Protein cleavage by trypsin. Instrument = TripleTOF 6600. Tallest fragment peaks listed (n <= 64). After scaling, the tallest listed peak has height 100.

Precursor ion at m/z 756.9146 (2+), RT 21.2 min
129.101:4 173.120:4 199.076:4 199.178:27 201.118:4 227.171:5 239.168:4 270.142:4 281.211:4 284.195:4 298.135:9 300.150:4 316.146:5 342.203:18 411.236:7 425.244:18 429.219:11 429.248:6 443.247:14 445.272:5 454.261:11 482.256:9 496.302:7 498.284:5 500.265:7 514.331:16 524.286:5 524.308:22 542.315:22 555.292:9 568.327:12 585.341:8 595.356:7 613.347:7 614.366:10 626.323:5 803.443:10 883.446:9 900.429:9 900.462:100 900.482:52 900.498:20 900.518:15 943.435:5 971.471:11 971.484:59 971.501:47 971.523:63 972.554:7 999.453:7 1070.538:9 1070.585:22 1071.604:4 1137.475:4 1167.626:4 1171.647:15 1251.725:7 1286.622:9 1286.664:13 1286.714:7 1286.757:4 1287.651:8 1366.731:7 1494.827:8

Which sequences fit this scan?
LLDTVAPTEQVAQK (confidence 0.99)

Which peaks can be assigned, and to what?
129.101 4 y1-H2O
173.120 4 n/a
199.076 4 n/a
199.178 27 a2
201.118 4 n/a
227.171 5 b2
239.168 4 n/a
270.142 4 int(APT)
281.211 4 n/a
284.195 4 n/a
298.135 9 int(DTV-H2O)
300.150 4 n/a
316.146 5 int(DTV)
342.203 18 b3
411.236 7 n/a
425.244 18 b4-H2O
429.219 11 n/a
429.248 6 n/a
443.247 14 b4
445.272 5 y4
454.261 11 n/a
482.256 9 n/a
496.302 7 n/a
498.284 5 n/a
500.265 7 n/a
514.331 16 a5
524.286 5 n/a
524.308 22 b5-H2O
542.315 22 b5
555.292 9 n/a
568.327 12 n/a
585.341 8 n/a
595.356 7 b6-H2O
613.347 7 b6
614.366 10 n/a
626.323 5 int(PTEQVA)
803.443 10 y7
883.446 9 y8-NH3
900.429 9 n/a
900.462 100 n/a
900.482 52 y8
900.498 20 n/a
900.518 15 n/a
943.435 5 n/a
971.471 11 n/a
971.484 59 n/a
971.501 47 n/a
971.523 63 y9
972.554 7 n/a
999.453 7 n/a
1070.538 9 n/a
1070.585 22 y10
1071.604 4 y10+i
1137.475 4 n/a
1167.626 4 b11
1171.647 15 y11
1251.725 7 n/a
1286.622 9 n/a
1286.664 13 y12
1286.714 7 n/a
1286.757 4 n/a
1287.651 8 y12+i
1366.731 7 b13
1494.827 8 n/a

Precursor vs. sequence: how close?
The calculated m/z is 756.9170, so the error is -3.2 ppm.

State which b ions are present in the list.
b2, b3, b4, b5, b6, b11 and b13.

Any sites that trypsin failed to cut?
No missed sites.

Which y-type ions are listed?
y4, y7, y8, y9, y10, y11 and y12.